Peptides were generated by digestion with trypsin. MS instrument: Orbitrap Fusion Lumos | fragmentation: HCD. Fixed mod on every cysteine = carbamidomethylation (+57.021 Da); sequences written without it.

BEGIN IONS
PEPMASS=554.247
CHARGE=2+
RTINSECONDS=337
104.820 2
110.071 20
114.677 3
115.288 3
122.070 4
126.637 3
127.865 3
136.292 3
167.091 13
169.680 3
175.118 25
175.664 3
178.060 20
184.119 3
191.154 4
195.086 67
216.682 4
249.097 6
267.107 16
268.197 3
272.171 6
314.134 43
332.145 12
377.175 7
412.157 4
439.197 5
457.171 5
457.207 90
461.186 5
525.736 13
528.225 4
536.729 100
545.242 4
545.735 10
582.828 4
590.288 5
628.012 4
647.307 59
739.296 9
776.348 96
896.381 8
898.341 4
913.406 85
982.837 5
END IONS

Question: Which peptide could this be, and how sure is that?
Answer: GHHEGNVSDR
Match probability: 0.99

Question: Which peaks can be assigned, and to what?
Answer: [(110.071, "H immonium"), (167.091, "a2"), (175.118, "y1"), (195.086, "b2"), (249.097, "internal HE-H2O"), (267.107, "internal HE"), (314.134, "b3-H2O"), (332.145, "b3"), (377.175, "y3"), (457.207, "y8^2"), (461.186, "b4"), (525.736, "y9^2"), (545.242, "parent-H2O^2"), (545.735, "parent-NH3^2"), (590.288, "y5"), (647.307, "y6"), (776.348, "y7"), (896.381, "y8-NH3"), (913.406, "y8")]